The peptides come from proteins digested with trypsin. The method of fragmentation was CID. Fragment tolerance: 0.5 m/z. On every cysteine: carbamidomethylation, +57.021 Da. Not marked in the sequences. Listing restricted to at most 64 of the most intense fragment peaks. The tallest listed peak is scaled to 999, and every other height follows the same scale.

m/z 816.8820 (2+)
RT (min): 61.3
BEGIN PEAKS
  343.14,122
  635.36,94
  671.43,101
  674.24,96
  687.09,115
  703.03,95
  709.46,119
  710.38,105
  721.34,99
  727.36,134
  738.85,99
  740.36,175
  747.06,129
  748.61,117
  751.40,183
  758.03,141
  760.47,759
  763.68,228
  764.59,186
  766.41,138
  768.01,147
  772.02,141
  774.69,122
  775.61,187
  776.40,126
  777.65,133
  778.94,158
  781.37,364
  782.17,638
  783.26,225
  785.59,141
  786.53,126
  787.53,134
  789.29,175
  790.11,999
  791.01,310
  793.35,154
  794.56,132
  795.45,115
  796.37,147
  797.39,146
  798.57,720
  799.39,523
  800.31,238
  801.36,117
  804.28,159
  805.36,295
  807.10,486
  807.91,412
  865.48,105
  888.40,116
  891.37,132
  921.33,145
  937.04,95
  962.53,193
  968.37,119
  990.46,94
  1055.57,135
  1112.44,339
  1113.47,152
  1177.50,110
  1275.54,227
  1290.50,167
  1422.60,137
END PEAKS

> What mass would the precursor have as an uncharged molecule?
1631.749 Da. Working: subtract the proton mass 1.00728 from the m/z, then multiply by 2.

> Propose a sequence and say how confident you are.
IPFYGSYMESDPVK
How sure: very strong, 99%
Not ruled out: none found

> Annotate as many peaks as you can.
y3+: 343.14
y6+: 674.24
y13++: 760.47
y7+: 805.36
y8+: 968.37
y9+: 1055.57
y10+: 1112.44
y10+ M+1: 1113.47
y11+: 1275.54
b11+: 1290.50
y12+: 1422.60

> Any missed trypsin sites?
No site was missed.

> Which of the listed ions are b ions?
b11.